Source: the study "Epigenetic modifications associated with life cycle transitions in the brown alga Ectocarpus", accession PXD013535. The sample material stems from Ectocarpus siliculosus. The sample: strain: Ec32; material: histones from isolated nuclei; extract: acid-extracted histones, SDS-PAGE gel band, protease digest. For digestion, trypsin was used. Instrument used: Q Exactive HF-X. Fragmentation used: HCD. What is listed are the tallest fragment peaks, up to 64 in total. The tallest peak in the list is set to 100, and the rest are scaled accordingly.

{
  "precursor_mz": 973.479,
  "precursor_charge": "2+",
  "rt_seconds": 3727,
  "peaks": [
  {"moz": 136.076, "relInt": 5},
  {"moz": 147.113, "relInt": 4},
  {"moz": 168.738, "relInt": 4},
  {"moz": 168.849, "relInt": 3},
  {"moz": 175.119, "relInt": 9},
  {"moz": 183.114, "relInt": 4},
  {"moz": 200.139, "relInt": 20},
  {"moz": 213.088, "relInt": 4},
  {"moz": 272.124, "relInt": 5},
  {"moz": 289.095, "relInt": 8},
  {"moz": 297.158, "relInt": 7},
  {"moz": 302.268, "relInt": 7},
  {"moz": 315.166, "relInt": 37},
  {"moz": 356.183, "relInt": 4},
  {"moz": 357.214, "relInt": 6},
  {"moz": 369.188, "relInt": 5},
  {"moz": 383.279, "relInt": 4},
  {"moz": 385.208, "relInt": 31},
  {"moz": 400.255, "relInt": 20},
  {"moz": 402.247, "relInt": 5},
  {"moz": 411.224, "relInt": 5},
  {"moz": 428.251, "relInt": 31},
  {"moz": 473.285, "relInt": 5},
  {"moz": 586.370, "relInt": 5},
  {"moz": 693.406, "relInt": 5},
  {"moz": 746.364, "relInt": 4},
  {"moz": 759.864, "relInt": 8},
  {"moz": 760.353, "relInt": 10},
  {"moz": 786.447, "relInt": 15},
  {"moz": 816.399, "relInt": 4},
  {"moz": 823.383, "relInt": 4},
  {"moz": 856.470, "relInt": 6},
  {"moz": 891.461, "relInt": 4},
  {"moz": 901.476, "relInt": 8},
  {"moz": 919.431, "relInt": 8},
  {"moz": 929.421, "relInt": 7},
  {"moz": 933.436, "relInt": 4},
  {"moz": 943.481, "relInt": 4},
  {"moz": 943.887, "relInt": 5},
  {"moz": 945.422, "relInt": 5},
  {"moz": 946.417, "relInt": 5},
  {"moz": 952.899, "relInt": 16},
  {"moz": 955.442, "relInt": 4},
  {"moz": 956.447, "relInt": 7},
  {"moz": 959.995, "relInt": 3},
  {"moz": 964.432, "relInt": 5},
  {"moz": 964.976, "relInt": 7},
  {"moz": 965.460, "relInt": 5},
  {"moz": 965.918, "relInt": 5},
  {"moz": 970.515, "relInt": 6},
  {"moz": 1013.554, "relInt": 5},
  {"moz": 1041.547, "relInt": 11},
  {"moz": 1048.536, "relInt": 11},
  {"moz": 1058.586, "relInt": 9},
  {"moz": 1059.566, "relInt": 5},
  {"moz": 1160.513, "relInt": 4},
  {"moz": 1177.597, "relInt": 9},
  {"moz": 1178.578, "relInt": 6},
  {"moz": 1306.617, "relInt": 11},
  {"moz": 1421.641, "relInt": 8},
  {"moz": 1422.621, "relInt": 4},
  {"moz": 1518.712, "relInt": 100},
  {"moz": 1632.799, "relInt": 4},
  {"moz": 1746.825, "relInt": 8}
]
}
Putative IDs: {"AKDIPDEEFDAEIAGGIR": 0.99}
Molecular formula: C84H132N22O31; Theoretical neutral mass: 1944.9429 Da; Share of listed intensity explained: 64%; Bonds covered: 13 of 17; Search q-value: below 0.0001; Protein match: Metacaspase (Esi_0024_0077, D8LJ59); Residues: 52-69; Residues whose order the peaks leave open: A1-K2, A11-E12, G15-I17
Fragment annotation:
m/z 175.119: y1
m/z 183.114: b2-NH3
m/z 200.139: b2
m/z 213.088: internal-PD
m/z 297.158: b3-H2O
m/z 315.166: b3
m/z 357.214: internal-KDI
m/z 385.208: internal-AEIA
m/z 400.255: a4
m/z 402.247: y4
m/z 411.224: b4-NH3
m/z 428.251: b4
m/z 473.285: y5
m/z 586.370: y6
m/z 759.864: y14++
m/z 786.447: y8
m/z 816.399: y15++
m/z 901.476: y9
m/z 964.976: prec-NH3++
m/z 1048.536: y10
m/z 1160.513: b10
m/z 1177.597: y11
m/z 1306.617: y12
m/z 1421.641: y13
m/z 1518.712: y14
m/z 1746.825: y16